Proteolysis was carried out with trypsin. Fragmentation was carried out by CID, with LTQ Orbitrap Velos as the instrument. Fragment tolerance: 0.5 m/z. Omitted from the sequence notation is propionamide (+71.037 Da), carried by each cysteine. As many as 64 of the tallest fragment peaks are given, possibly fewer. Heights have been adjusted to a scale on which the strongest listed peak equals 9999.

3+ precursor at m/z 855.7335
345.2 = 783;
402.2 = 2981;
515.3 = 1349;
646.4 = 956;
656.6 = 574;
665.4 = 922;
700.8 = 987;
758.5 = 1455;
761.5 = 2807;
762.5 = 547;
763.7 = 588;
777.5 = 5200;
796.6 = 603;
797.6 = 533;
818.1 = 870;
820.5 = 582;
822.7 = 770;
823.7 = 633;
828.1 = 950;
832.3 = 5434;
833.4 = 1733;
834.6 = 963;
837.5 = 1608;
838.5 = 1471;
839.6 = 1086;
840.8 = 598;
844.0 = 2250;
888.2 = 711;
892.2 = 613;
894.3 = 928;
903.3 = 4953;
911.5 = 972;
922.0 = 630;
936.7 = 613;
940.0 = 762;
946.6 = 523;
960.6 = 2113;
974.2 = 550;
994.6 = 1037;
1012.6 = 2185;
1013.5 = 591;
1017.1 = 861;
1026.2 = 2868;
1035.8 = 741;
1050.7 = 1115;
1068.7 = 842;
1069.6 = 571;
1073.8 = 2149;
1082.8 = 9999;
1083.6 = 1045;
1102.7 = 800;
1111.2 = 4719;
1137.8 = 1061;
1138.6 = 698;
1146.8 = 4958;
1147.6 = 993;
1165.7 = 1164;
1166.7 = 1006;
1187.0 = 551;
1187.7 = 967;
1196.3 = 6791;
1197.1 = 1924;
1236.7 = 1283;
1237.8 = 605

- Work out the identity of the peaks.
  {"345.2": "y3", "402.2": "y4", "515.3": "y5", "646.4": "y6", "761.5": "y7", "1050.7": "y10", "1165.7": "y11", "1236.7": "y12", "777.5": "y15 2+", "828.1": "y16 2+", "818.1": "y23 3+", "796.6": "b7", "911.5": "b8", "1012.6": "b9", "665.4": "b12 2+", "758.5": "b14 2+", "960.6": "b18 2+", "1026.2": "b19 2+", "1082.8": "b20 2+", "1111.2": "b21 2+", "1146.8": "b22 2+", "1196.3": "b23 2+", "994.6": "b9-H2O", "656.6": "b12-H2O 2+", "1017.1": "b19-H2O 2+", "1137.8": "b22-H2O 2+", "832.3": "b15 2+ or y8", "903.3": "b17 2+ or y9", "762.5": "y7 isotope", "1013.5": "b9 isotope", "1237.8": "y12 isotope"}

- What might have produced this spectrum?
  NHSVQMVDTPGYADFAADMLGAVR
Certainty: very strong
Other candidates: n/a

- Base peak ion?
  m/z 1082.8 is b20 2+: the first 20 residues (NHSVQMVDTPGYADFAADML), charge 2+.

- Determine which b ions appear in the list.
  b7, b8, b9, b12, b14, b18, b19, b20, b21, b22 and b23.